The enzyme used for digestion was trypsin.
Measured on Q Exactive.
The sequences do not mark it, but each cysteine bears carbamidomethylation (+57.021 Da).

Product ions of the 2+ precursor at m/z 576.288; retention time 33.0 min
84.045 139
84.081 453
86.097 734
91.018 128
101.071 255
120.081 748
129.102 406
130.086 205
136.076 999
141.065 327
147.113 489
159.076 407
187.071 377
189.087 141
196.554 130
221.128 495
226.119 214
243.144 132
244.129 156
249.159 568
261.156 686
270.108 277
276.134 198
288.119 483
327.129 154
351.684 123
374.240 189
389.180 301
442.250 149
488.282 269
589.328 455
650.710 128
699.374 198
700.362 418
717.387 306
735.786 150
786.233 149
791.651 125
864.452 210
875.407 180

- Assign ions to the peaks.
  {"147.113": "y1", "261.156": "y2", "374.240": "y3", "488.282": "y4", "589.328": "y5", "717.387": "y6", "864.452": "y7", "187.071": "b2", "288.119": "b3", "129.102": "y1-H2O", "130.086": "y1-NH3", "243.144": "y2-H2O", "244.129": "y2-NH3", "699.374": "y6-H2O", "700.362": "y6-NH3", "270.108": "b3-H2O", "159.076": "a2", "276.134": "int FQ", "84.045": "Q-NH3 immonium", "84.081": "K-NH3 immonium", "86.097": "L/I immonium", "101.071": "Q immonium", "120.081": "F immonium"}

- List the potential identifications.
  ADTFQTNINK - secure, 99%

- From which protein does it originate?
  Proteasome activator subunit 2 (PSME2, A0A671YD76), residues 118 to 127.

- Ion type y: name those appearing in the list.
  y1, y2, y3, y4, y5, y6 and y7.

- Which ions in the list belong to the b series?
  b2 and b3.

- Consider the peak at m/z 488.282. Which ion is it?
  The peak at m/z 488.282 is the ion y4, which here means the last 4 residues (NINK), charge 1+.